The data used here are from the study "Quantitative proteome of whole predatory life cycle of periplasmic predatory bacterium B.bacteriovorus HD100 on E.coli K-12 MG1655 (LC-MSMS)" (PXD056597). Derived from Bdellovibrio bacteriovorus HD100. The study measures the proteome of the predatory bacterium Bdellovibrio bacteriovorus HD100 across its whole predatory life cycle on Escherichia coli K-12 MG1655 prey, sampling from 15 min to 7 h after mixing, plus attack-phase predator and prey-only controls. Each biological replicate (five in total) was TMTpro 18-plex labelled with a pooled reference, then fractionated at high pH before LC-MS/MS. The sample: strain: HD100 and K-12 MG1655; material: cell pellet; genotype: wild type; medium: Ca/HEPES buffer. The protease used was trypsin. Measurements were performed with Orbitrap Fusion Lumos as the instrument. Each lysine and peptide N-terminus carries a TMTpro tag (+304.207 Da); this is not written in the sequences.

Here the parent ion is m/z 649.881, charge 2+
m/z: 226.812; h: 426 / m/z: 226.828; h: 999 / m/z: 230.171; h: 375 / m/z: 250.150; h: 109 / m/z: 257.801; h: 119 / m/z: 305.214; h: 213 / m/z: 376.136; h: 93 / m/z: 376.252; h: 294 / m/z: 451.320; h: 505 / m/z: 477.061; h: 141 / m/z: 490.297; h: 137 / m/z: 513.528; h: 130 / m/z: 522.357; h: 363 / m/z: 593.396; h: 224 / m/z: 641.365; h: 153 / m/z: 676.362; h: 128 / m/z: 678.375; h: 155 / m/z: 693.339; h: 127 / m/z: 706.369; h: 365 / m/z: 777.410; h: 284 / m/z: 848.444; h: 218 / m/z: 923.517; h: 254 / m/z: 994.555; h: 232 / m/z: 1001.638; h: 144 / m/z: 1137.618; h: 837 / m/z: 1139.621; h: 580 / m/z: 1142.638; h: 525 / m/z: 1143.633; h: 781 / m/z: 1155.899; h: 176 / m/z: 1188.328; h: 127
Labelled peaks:
y1+: 451.320
y2+: 522.357
y3+: 593.396
y6+: 923.517
b1+: 376.252
b2+: 490.297
b4+: 706.369
b5+: 777.410
b6+: 848.444
a4+: 678.375
precursor-NH3++: 641.365
cleaved tag: 305.214
ID: ANSEAAK (confident, 98%)
Calculated monoisotopic mass: 1297.7487 Da; Cleavages seen: 5 of 6; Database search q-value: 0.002; Organism: Bdellovibrio bacteriovorus; Neutral mass: 1297.747 Da; Residues the ladder does not order: S3-E4